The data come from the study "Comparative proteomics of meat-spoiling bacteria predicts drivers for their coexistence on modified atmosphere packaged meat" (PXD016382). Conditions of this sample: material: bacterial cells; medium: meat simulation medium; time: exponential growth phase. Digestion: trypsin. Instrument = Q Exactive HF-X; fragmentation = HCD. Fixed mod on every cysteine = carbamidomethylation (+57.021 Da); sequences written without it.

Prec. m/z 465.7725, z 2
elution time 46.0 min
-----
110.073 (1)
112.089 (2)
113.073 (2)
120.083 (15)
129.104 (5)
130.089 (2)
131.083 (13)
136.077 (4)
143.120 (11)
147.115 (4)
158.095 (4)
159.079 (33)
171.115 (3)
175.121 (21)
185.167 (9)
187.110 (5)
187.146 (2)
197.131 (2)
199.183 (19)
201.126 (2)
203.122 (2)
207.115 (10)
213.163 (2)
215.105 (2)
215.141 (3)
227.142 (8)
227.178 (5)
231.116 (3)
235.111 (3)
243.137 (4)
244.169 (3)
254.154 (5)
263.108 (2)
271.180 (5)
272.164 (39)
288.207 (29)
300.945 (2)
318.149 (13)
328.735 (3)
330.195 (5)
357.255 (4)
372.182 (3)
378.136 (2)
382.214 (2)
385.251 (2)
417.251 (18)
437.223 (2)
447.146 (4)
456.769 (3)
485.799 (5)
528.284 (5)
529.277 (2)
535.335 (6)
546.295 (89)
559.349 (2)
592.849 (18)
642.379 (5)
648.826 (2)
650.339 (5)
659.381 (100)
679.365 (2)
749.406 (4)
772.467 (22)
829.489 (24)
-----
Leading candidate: TGLIEELR
Estimated confidence: very high
Modified residues: none | Formula: C40H71N11O14 | Matched intensity: 74% | Backbone bonds with an ion: 7 of 7 | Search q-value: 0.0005 | From protein: 2,3,4,5-tetrahydropyridine-2,6-dicarboxylate N-acetyltransferase (dapD, A0AAW9JUV0) | Position in protein: 224-231 | Protein's organism: Carnobacterium maltaromaticum | Residues the ladder does not order: none
Annotation:
ion	m/z
Imm-R-NH3	112.089
a2	131.083
int(GL-CO)	143.120
y1-NH3	158.095
b2	159.079
int(GL)	171.115
y1	175.121
int(LI-CO)	199.183
int(IE-CO)	215.141
int(LI)	227.178
int(IE)	243.137
a3	244.169
b3-H2O	254.154
y2-NH3	271.180
b3	272.164
y2	288.207
y5++	330.195
a4	357.255
int(IEE)	372.182
b4	385.251
y3	417.251
precursor-H2O++	456.769
y4-H2O	528.284
y4	546.295
y5	659.381
y6	772.467
y7	829.489